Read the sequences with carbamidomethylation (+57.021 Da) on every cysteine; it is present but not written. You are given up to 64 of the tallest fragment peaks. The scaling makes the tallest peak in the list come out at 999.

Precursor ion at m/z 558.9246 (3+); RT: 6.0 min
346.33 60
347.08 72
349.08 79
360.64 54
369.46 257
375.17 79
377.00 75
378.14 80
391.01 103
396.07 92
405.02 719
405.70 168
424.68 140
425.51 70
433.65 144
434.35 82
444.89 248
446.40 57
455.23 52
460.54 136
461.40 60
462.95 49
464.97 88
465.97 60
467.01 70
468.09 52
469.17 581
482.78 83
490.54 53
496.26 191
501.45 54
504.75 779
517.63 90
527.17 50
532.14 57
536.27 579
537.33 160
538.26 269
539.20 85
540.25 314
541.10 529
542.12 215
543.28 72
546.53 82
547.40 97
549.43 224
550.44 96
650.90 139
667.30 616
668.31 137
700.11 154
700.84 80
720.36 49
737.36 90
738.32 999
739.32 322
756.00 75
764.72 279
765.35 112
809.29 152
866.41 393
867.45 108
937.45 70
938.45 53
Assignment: GHQDVEAAQ(deam)AEYVEK
ID confidence: tentative
Other contenders: GHQ(deam)DVEAAQAEYVEK (speculative)
The doubt is over which residue is modified.
Observed mass: 1673.752 Da
Peak identities, taking the likeliest candidate: 369.46 [b7++] | 375.17 [y3] | 405.02 [b8++] | 434.35 [y7++] | 469.17 [b9++] | 504.75 [b10++] | 538.26 [y4] | 539.20 [y4 isotope] | 540.25 [y14+++] | 650.90 [b12++] | 667.30 [y5] | 668.31 [y5 isotope] | 737.36 [b7] | 738.32 [y6] | 739.32 [y6 isotope] | 764.72 [b14++] | 809.29 [y14++] | 937.45 [b9]

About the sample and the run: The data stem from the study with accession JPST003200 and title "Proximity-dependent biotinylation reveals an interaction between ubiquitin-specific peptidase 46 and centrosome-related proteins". This sample is of Mus musculus origin. The sample: strain: Neuro2a; material: cells; treatment: biotin; extract: streptavidin pull-down, SDS-PAGE gel slice, in-gel trypsin digest; method: nanoLC C18, LTQ-Orbitrap Velos Pro, data-dependent CID. Protease used: trypsin. MS2 resolution: low (0.5 m/z tolerance).